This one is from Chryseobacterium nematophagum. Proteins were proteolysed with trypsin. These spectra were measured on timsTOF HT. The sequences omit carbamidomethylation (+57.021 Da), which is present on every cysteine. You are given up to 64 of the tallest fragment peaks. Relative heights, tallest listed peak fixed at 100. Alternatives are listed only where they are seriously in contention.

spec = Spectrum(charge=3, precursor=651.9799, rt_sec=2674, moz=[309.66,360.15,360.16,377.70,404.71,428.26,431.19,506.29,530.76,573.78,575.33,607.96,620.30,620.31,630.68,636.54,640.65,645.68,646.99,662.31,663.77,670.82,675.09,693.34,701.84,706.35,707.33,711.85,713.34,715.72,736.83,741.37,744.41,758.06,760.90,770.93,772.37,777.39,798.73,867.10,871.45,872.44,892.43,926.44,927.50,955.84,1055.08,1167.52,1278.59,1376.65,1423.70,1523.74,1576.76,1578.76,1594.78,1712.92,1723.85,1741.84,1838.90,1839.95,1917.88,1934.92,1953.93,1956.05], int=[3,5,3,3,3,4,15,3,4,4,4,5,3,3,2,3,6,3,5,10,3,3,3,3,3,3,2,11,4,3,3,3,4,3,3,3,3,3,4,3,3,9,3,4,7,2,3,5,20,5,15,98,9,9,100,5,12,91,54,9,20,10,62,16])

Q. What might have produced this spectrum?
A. DPFATVRPMMTQDVMSK
Confidence: near certain, 99%

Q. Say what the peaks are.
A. y6 707.33, y10 1167.52, y11++ 662.31, y12++ 711.85, y13 1523.74, y14 1594.78, y15 1741.84, y16 1838.90, b3 360.15, b4 431.19, b10++ 573.78, y14-H2O 1576.76, y15-H2O 1723.85, b13-H2O++ 736.83, precursor 1953.93, internal ATVR 428.26